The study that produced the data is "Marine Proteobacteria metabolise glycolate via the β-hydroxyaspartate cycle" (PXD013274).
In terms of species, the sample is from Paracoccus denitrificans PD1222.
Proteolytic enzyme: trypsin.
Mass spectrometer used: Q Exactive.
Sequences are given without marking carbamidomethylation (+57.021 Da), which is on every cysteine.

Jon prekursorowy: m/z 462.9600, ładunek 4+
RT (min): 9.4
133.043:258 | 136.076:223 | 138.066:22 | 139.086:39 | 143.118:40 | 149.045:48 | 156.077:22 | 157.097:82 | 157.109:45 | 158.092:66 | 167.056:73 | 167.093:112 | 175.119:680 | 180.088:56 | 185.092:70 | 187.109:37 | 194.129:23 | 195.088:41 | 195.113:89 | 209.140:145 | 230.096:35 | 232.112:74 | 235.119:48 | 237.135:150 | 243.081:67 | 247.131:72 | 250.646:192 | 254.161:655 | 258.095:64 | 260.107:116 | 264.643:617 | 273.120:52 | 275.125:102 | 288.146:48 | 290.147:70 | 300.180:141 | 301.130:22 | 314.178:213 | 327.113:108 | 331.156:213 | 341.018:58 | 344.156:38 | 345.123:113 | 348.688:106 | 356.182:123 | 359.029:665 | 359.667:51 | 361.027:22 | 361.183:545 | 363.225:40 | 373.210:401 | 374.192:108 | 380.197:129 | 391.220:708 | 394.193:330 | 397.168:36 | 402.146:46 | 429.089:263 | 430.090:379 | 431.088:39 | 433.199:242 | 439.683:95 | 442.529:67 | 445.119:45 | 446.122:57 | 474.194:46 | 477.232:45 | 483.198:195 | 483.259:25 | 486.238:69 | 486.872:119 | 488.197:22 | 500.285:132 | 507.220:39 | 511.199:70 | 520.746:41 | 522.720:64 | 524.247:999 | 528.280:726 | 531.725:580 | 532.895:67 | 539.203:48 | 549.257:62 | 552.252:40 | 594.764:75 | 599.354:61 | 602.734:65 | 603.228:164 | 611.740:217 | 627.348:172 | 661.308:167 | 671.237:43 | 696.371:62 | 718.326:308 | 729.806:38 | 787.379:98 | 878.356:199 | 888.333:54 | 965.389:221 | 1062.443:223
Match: RPHHVCPSCGHYADR
How sure: firm
Modified residues: only the fixed ones
Formula: C76H113N29O22S2
Mass error: +2.8 ppm
Share of listed intensity explained: 76%
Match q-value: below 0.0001
Order not shown by the fragments: R1-P2
Interpreted peaks: 133.043: imm C(cam), 136.076: imm Y, 157.097: int(PS-CO), 157.109: y1-H2O, 158.092: y1-NH3, 167.093: int(GH-CO), 175.119: y1, 185.092: int(PS), 187.109: b3-H2O^2+, 195.088: int(GH), 232.112: int(VC-CO), 235.119: int(PH), 237.135: b2-NH3, 247.131: int(HH-CO), 254.161: b2, 260.107: int(VC), 264.643: b4^2+, 273.120: y2-NH3, 275.125: int(HH), 290.147: y2, 301.130: int(HY), 314.178: b5^2+, 327.113: int(CPS-H2O), 331.156: y5^2+, 344.156: y3-NH3, 345.123: int(CPS), 359.667: y6^2+, 361.183: y3, 363.225: a3, 373.210: b3-H2O, 374.192: b3-NH3, 391.220: b3, 394.193: b6^2+, 397.168: int(HVC), 402.146: int(PSCG), 439.683: y7^2+, 442.529: b11^3+, 474.194: y8-H2O^2+, 477.232: b8-H2O^2+, 483.198: y8^2+, 486.238: b8^2+, 486.872: y12^3+, 500.285: a4, 507.220: y4-NH3, 522.720: y9-H2O^2+, 524.247: y4, 528.280: b4, 531.725: y9^2+, 539.203: int(PSCGH), 594.764: b10^2+, 599.354: a5, 602.734: y10-H2O^2+, 603.228: y10-NH3^2+, 611.740: y10^2+, 627.348: b5, 661.308: y5, 718.326: y6, 729.806: y12^2+, 787.379: b6, 878.356: y7, 965.389: y8, 1062.443: y9